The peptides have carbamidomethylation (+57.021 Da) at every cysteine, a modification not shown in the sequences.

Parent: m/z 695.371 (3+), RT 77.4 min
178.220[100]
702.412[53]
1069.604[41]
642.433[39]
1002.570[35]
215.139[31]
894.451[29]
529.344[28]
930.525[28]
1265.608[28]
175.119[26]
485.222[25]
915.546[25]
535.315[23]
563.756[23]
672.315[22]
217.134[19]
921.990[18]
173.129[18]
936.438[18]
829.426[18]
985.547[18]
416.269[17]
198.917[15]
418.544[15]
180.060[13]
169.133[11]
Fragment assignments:
175.119  y1 +R
416.269  y3 +QL
529.344  y4 +L
642.433  y5 +L
915.546  y7 +CL
1002.570  y8 +S
672.315  b4
485.222  b7 2+ +PEA
985.547  y8-NH3
Match: YK[GG]EHPEALSCLLLQLR
Confidence in the match: 0.99
PTMs: a diglycine remnant of ubiquitin on K2
Monoisotopic mass: 2083.0884 Da
Matched intensity: 32%
Backbone bonds with an ion: 8 of 15
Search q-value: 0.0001
Source protein: Integrator complex subunit 3 (INTS3, Q68E01)
Position in protein: 834-849
Organism: Homo sapiens

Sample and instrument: Sample origin: Homo sapiens. Conditions of this sample: strain: HEK293T; material: cells; genotype: mysterin RING finger mutant (H4014N) overexpression; extract: K-ε-GG ubiquitin remnant peptide enrichment. enzyme=trypsin. MS instrument: Orbitrap Fusion Lumos | fragmentation: HCD.